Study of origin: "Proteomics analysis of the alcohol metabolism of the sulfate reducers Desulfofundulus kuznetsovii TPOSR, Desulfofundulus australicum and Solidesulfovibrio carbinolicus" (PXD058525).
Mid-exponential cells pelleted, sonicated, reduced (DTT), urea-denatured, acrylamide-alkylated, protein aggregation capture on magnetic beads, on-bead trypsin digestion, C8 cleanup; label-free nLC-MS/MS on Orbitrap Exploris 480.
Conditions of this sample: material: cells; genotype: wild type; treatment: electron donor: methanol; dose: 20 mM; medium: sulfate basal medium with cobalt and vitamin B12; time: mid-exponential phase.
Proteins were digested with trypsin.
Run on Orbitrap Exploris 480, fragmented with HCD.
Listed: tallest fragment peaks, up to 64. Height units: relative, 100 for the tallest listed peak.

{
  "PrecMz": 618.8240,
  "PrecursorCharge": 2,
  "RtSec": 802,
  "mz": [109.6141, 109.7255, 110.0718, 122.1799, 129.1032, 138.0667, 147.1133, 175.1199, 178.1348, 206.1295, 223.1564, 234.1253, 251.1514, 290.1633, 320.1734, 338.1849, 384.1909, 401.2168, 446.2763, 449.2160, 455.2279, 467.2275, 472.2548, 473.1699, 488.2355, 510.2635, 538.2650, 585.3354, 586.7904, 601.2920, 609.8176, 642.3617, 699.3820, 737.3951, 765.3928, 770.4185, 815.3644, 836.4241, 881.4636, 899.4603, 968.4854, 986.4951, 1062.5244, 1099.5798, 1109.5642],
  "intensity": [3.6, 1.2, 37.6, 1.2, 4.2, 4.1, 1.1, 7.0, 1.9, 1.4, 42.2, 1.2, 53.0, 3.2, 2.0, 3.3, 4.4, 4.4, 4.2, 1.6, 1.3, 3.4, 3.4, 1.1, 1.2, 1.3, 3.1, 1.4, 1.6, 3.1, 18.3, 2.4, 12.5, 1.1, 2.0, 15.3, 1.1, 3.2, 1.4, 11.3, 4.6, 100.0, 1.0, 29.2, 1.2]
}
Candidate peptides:
  HLSEAGGLAPER, probability 0.99
Modifications: none
Chemical formula: C52H85N17O18
Precursor error: +6.1 ppm
Matched intensity: 90%
Cleavages seen: 10 of 11
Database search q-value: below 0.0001
Source protein: Flagellar motor protein MotB (C3Y92_18485, A0A4P6HPA4)
Order not shown by the fragments: P10-E11
Peak annotations: 110.07 is imm. H | 175.12 is y1 | 223.16 is a2 | 251.15 is b2 | 320.17 is b3-H2O | 338.18 is b3 | 384.19 is y3-NH3 | 401.22 is y3 | 449.22 is b4-H2O | 455.23 is y4-NH3 | 467.23 is b4 | 472.25 is y4 | 538.27 is b5 | 585.34 is y5 | 609.82 is parent-H2O(2+) | 642.36 is y6 | 699.38 is y7 | 737.40 is a8 | 765.39 is b8 | 770.42 is y8 | 836.42 is b9 | 899.46 is y9 | 968.49 is y10-H2O | 986.50 is y10 | 1062.52 is b11 | 1099.58 is y11